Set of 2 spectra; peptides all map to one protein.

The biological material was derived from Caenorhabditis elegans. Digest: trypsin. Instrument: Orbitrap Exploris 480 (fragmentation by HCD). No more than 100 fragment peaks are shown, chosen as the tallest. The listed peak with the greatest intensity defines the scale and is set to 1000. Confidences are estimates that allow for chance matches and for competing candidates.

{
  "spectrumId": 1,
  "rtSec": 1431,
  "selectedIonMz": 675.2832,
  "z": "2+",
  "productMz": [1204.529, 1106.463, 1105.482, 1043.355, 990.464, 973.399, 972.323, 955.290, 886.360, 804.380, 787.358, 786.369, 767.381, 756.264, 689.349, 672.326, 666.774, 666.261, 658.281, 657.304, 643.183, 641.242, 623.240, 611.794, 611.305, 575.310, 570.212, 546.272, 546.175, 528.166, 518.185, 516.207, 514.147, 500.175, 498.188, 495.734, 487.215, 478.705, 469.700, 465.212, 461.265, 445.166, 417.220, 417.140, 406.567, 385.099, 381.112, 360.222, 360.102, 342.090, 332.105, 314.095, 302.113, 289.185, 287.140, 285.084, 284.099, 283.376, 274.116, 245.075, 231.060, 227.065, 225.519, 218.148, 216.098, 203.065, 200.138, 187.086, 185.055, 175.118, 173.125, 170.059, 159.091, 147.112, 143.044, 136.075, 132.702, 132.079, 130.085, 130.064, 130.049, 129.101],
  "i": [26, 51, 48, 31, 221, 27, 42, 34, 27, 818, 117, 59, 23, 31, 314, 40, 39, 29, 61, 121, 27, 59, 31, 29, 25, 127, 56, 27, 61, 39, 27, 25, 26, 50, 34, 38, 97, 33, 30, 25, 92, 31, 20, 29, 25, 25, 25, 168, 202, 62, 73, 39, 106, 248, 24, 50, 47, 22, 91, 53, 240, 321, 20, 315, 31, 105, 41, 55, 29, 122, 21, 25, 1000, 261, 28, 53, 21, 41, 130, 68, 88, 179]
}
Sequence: [Acetyl]-SDDWDNNTAAAK
P(correct): 0.99
Close rivals: none
Assigned peaks: imm(W) 159.091 | y8+ 804.380 | b2-H2O+ 227.065 | y2+ 218.148 | y7+ 689.349 | y1+ 147.112 | y3+ 289.185 | int. DD 231.060 | y9+ 990.464 | b3+ 360.102 | y1-H2O+ 129.101 | y4+ 360.222 | y1-NH3+ 130.085 | y6+ 575.310 | y8-NH3+ 787.358 | int. DW 302.113 | int. DD-CO 203.065 | y9-NH3++ 487.215 | y5+ 461.265 | int. DW-CO 274.116 | b1+ 130.049 | a3+ 332.105 | b3-H2O+ 342.090 | b4+ 546.175 | y8-H2O+ 786.369 | b2+ 245.075 | y10+ 1105.482 | b8-H2O+ 972.323 | y2-H2O+ 200.138 | y7-NH3+ 672.326 | p-NH3++ 666.774 | b4-H2O+ 528.166 | y9++ 495.734 | int. DNNT 445.166 | b9-H2O+ 1043.355 | int. NT 216.098 | int. DDW 417.140 | a4+ 518.185

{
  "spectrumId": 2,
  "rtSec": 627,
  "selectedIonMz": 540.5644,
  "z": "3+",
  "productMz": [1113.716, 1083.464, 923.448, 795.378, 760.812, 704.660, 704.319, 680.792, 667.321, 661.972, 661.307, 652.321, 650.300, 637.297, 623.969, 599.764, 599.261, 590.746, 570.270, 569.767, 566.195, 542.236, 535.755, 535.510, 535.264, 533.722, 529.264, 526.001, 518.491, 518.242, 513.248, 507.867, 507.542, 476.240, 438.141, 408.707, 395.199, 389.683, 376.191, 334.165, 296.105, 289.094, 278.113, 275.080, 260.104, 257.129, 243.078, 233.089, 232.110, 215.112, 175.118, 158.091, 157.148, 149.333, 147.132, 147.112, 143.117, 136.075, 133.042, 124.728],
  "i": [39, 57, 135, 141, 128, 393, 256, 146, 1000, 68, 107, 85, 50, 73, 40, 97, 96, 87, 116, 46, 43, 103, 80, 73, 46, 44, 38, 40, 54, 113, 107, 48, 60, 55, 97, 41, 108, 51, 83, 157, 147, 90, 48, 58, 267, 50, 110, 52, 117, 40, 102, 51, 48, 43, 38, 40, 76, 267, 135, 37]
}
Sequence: VC[Carbamidomethyl]YNC[Carbamidomethyl]QQPGHNSR
P(correct): 0.99
Close rivals: none
Assigned peaks: y6+ 667.321 | b2+ 260.104 | imm(Y) 136.075 | y6++ 334.165 | y11++ 680.792 | y7+ 795.378 | imm(C(cam)) 133.042 | y8+ 923.448 | y12++ 760.812 | a2+ 232.110 | y5+ 570.270 | y4+ 513.248 | y9++ 542.236 | y1+ 175.118 | y10++ iso1 599.764 | int. C[Carbamidomethyl]YN 438.141 | y10++ 599.261 | int. C[Carbamidomethyl]Q 289.094 | y10-NH3++ 590.746 | y3+ 376.191 | y12+++ 507.542 | int. NC[Carbamidomethyl] 275.080 | y9+ 1083.464 | y1-NH3+ 158.091 | y7-NH3++ 389.683 | y6-NH3+ 650.300 | y4++ 257.129 | int. YN 278.113 | y9-NH3++ 533.722 | int. YNC[Carbamidomethyl]Q 566.195

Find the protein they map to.
ATP-dependent RNA helicase glh-2 (glh-2, Q966L9).

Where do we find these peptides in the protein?
SDDWDNNTAAAK (2-13), VCYNCQQPGHNSR (283-295).

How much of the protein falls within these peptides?
They cover 3% of the protein, 25 of its 974 residues.